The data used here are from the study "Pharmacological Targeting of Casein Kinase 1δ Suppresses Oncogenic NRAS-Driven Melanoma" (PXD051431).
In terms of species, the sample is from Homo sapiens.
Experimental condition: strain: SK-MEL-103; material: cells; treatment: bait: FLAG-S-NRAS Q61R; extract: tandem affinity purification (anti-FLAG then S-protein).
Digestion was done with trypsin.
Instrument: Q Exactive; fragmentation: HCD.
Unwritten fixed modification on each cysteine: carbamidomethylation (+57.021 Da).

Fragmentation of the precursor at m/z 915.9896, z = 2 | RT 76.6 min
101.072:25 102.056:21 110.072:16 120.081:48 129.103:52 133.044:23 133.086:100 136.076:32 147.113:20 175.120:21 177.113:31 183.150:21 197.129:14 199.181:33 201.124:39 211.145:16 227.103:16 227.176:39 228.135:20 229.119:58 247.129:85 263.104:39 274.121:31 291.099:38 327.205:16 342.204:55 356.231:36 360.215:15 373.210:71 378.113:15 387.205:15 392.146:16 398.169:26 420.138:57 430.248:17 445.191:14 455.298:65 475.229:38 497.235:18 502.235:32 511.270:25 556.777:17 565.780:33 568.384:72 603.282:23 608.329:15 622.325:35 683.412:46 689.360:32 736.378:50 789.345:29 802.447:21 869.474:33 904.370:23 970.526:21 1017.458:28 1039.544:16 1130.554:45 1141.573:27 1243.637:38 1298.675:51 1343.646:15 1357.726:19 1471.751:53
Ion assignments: 247.129: y2+ +LD | 360.215: y3+ +I | 356.231: b3+ +KQV | 455.298: b4+ +V | 568.384: b5+ +I | 683.412: b6+ +D | 869.474: b8+ +GE | 970.526: b9+ +T | 1130.554: b10+ +C | 565.780: b10++ | 1243.637: b11+ +L | 622.325: b11++ | 1471.751: b13+ +LD | 736.378: b13++ | 229.119: y2-H2O+ | 342.204: y3-H2O+ | 556.777: b10-H2O++ | 327.205: QVV internal | 387.205: CLL internal | 502.235: CLLD internal | 101.072: imm(Q) | 102.056: imm(E) | 133.044: imm(C(cam))
Peptide matches: {"KQVVIDGETCLLDILD": "99%"}
Formula: C79H135N19O28S | Calculated monoisotopic mass: 1829.9445 Da | Intensity explained: 42% | Measured neutral mass: 1829.965 Da | Termini: one end was not made by the enzyme | Order taken from the database: K1-V3, G7-E8, L12-D13, L15-D16